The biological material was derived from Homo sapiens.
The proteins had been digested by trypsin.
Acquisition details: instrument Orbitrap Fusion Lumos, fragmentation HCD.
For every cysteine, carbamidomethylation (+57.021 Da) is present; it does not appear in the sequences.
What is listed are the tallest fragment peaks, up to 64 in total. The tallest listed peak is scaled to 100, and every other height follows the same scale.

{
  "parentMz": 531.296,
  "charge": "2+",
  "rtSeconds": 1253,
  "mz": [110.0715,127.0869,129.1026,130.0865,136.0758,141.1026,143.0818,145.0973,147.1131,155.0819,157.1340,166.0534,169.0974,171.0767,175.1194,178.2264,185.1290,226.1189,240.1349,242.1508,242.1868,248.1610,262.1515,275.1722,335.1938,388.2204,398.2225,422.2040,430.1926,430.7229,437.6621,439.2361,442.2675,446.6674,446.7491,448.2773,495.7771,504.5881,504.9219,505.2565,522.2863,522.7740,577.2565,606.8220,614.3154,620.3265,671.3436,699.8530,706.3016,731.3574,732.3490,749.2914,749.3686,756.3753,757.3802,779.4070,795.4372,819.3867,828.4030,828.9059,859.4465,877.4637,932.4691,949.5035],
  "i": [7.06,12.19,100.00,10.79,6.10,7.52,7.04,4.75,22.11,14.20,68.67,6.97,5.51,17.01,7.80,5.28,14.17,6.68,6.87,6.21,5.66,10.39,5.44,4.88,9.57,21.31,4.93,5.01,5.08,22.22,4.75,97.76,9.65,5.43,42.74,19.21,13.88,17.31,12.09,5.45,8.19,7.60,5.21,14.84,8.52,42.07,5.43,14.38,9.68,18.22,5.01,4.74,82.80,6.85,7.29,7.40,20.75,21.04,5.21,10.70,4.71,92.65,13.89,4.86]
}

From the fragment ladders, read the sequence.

The neutral mass is 1060.577 Da for the 2+ precursor at m/z 531.296.

The y ladder begins at 19.018 (water plus a proton) and is read from the C-terminus:
y1 147.1131: +128.0953 = K
y2 248.1610: +101.0479 = T
y3 335.1938: +87.0328 = S
y4 448.2773: +113.0835 = L/I
y6 620.3265: +172.0492 = possibly D + G
y7 749.3686: +129.0421 = E
y8 877.4637: +128.0951 = K
Going from the last y ion to the whole peptide (MH+): 184.12 = possibly A + L/I

b ladder from the N-terminus, baseline proton = 1.007:
b2 185.1290: +184.1217 = possibly A + L/I
b4 442.2675: +257.1385 = possibly E + K, or R + T
b6 614.3154: +172.0479 = possibly D + G

Putting the steps together: {184.1217}KE{172.0479}LSTK. This is not a full sequence. I and L are not distinguished.

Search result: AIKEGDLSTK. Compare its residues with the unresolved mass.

184.1217 Da is AI, whose residues add up to 184.121.
172.0479 Da is GD, whose residues add up to 172.048.
The peptide's calculated mass is 1060.576 Da.

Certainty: 99%
Peak assignments: 147.1131 (y1+) | 248.1610 (y2+) | 335.1938 (y3+) | 448.2773 (y4+) | 620.3265 (y6+) | 749.3686 (y7+) | 877.4637 (y8+) | 439.2361 (y8++) | 495.7771 (y9++) | 185.1290 (b2+) | 442.2675 (b4+) | 614.3154 (b6+) | 129.1026 (y1-H2O+) | 130.0865 (y1-NH3+) | 731.3574 (y7-H2O+) | 732.3490 (y7-NH3+) | 859.4465 (y8-H2O+) | 430.7229 (y8-NH3++) | 157.1340 (a2+) | 522.2863 (parent-H2O++) | 430.1926 (int KEGD)
Further peaks fit a co-eluting peptide: KLLEGEESR, charge 2, m/z 530.79; its peaks: 175.1194 (y1+) | 242.1868 (b2+) | 262.1515 (y2+) | 577.2565 (y5+) | 706.3016 (y6+) | 819.3867 (y7+) | 932.4691 (y8+)